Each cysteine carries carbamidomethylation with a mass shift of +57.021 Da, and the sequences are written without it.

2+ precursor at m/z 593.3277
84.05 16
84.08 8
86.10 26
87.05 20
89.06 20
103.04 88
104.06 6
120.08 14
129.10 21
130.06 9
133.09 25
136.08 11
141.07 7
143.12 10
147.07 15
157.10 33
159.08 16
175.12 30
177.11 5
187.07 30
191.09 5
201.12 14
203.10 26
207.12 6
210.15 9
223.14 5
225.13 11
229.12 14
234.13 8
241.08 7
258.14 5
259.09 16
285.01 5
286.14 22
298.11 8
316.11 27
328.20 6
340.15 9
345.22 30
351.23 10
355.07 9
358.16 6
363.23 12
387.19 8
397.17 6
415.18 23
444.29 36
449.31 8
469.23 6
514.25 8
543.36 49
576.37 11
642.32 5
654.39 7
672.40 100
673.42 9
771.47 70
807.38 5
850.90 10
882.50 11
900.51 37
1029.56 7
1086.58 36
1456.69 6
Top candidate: VGEEVEVVGLR - 0.99
Mods: none
Chemical formula: C51H88N14O18
Share of listed intensity explained: 64%
Cleavages seen: 9 of 10
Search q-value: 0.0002
Fragment ions:
ion	m/z
imm(E-H2O)	84.05
imm(L/I)	86.10
a2+	129.10
b2+	157.10
int(GE-CO)	159.08
y1+	175.12
int(GE)	187.07
int(EV-CO)	201.12
int(EV)	229.12
int(EE-H2O)	241.08
a3+	258.14
int(EE)	259.09
b3+	286.14
int(GEE)	316.11
y3-NH3+	328.20
int(EEV-H2O)	340.15
y3+	345.22
int(EEV)	358.16
a4+	387.19
b4-H2O+	397.17
b4+	415.18
y4+	444.29
b5+	514.25
y5+	543.36
y6-H2O+	654.39
y6+	672.40
y7+	771.47
y8-H2O+	882.50
y8+	900.51
y9+	1029.56
y10+	1086.58

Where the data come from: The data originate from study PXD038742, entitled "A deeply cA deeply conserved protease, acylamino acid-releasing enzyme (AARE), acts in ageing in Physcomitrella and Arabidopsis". The sample: organism: Physcomitrella patens. The digesting enzyme was trypsin. What were the spectra measured on? Q Exactive.